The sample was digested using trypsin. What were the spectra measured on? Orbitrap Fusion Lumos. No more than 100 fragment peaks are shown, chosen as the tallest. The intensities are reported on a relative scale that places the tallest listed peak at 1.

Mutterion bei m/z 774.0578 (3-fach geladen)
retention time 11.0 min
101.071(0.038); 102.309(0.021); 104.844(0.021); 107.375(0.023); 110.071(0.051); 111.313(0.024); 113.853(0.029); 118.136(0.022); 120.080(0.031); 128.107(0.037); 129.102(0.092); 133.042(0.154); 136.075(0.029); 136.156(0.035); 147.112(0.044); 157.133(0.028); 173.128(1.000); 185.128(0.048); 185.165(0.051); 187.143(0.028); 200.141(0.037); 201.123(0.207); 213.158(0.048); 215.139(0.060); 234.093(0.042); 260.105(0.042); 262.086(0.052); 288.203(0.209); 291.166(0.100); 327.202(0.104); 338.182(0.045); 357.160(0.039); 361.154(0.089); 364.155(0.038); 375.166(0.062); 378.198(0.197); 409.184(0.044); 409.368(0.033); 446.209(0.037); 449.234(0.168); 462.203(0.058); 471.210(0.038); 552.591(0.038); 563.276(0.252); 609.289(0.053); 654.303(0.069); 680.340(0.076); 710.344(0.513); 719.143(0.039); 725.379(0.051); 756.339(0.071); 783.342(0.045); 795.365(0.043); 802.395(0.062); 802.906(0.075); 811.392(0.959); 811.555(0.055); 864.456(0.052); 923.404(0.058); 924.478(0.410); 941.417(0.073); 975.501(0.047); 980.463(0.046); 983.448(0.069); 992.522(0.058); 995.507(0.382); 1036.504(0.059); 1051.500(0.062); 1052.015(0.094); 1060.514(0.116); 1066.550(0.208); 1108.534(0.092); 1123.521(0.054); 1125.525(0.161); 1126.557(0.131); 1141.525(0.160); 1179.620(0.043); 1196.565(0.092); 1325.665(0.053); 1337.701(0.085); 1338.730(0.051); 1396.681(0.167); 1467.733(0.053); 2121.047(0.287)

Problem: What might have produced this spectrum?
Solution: TVC(+57.02)TIAAHEGTLAAITFNASGSK
Estimated probability: 99%

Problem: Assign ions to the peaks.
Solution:
110.07: H immonium
120.08: F immonium
129.10: y1-H2O
133.04: C(cam) immonium
147.11: y1
157.13: internal IA-CO
173.13: a2
185.13: internal IA
187.14: internal TI-CO
201.12: b2
215.14: internal TI
260.11: internal VC(+57.02)
262.09: internal C(+57.02)T
291.17: y3
357.16: internal C(+57.02)TI-H2O
361.15: b3
375.17: internal C(+57.02)TI
378.20: y4
409.18: internal AAHE
449.23: y5
462.20: b4
563.28: y6
710.34: y7
802.40: y16²⁺
811.39: y8
924.48: y9
983.45: b9
995.51: y10
1052.02: y21-NH3²⁺
1060.51: y21²⁺
1066.55: y11
1123.52: b11-H2O
1141.53: b11
1179.62: y12
1325.67: b13
1337.70: y14
1396.68: b14

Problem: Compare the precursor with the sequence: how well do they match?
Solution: The expected m/z is 774.0582, making the error -0.6 ppm.

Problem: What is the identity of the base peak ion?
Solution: You are looking at a2 at m/z 173.128, which corresponds to the first 2 residues (TV), charge 1+, minus CO.

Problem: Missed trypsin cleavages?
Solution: Zero.